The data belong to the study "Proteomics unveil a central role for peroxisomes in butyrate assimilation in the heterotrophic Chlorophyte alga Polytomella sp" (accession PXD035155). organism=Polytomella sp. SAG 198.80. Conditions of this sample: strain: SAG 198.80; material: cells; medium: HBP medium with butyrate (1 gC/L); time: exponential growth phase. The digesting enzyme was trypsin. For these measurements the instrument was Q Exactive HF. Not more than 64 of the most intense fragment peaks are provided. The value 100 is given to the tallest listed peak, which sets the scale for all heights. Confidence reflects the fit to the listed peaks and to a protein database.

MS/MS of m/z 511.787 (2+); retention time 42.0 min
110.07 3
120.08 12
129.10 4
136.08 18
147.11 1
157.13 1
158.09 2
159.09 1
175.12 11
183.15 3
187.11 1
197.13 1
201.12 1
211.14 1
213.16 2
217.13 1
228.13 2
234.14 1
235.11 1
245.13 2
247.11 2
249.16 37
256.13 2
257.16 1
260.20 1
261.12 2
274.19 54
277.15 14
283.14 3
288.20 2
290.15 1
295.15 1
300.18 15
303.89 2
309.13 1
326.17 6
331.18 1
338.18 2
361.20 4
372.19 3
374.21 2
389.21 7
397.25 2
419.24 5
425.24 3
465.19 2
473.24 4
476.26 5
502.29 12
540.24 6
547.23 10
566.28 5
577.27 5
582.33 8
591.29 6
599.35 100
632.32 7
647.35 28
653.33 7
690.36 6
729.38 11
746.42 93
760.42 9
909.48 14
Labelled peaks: 175.12: y1 +R | 274.19: y2 +V | 389.21: y3 +D | 502.29: y4 +L | 599.35: y5 +P | 300.18: y5^2 | 746.42: y6 +F | 909.48: y7 +Y | 277.15: b2 +LY | 158.09: y1-NH3 | 257.16: y2-NH3 | 372.19: y3-NH3 | 582.33: y5-NH3 | 249.16: a2 | 183.15: int PL-CO | 211.14: int PL | 217.13: int FP-CO | 245.13: int FP | 326.17: int PLD | 425.24: int PLDV | 473.24: int FPLD | 120.08: imm. F | 136.08: imm. Y
Match: LYFPLDVR [99%]
Molecular formula: C50H75N11O12
Matched intensity: 72%
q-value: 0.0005
Neutral mass: 1021.559 Da
Order taken from the database: none